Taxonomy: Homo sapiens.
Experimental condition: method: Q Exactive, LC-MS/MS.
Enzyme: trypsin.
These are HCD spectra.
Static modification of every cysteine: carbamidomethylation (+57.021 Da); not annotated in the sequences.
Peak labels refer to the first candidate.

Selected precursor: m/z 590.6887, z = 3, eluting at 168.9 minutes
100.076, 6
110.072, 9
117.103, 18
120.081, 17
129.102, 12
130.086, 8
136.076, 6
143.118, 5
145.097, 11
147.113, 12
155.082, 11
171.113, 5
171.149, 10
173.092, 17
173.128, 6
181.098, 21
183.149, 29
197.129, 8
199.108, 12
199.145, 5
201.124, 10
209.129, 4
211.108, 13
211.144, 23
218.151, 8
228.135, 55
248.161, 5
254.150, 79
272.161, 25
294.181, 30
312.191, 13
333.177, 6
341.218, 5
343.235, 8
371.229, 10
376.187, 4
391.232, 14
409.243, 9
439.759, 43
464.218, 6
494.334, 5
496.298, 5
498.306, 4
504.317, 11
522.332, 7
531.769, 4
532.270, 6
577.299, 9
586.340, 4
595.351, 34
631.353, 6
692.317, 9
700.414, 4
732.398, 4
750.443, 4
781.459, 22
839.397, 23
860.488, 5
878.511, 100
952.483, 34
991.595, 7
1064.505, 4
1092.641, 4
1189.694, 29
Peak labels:
| m/z | ion |
|---|---|
| 110.072 | imm(H) |
| 129.102 | y1-H2O |
| 130.086 | y1-NH3 |
| 145.097 | a2 |
| 147.113 | y1 |
| 155.082 | b2-H2O |
| 171.113 | internal PT-CO |
| 171.149 | internal VV-CO |
| 173.092 | b2 |
| 173.128 | internal TV-CO |
| 181.098 | internal PT-H2O |
| 183.149 | internal PL-CO |
| 197.129 | internal VP |
| 199.108 | internal PT |
| 199.145 | internal VV |
| 201.124 | internal TV |
| 211.144 | internal PL |
| 248.161 | y2 |
| 254.150 | b3-H2O |
| 272.161 | b3 |
| 294.181 | internal PPV |
| 312.191 | internal LPT |
| 343.235 | y3-H2O |
| 371.229 | b4 |
| 391.232 | y7++ |
| 409.243 | internal PLPT |
| 439.759 | y8++ |
| 496.298 | y9++ |
| 498.306 | y4 |
| 522.332 | internal PLPTL |
| 586.340 | y11-H2O++ |
| 595.351 | y11++ |
| 631.353 | internal PPVSHL |
| 700.414 | y13++ |
| 781.459 | y7 |
| 878.511 | y8 |
| 991.595 | y9 |
| 1092.641 | y10 |
| 1189.694 | y11 |
Top hit: ATVVPLPTLPPVSHLTK [near certain, 99%]
PTMs: none; Molecular formula: C83H140N20O22; Theoretical neutral mass: 1769.0451 Da; Precursor mass error: -0.5 ppm; Matched intensity: 71%; Precursor neutral mass: 1769.044 Da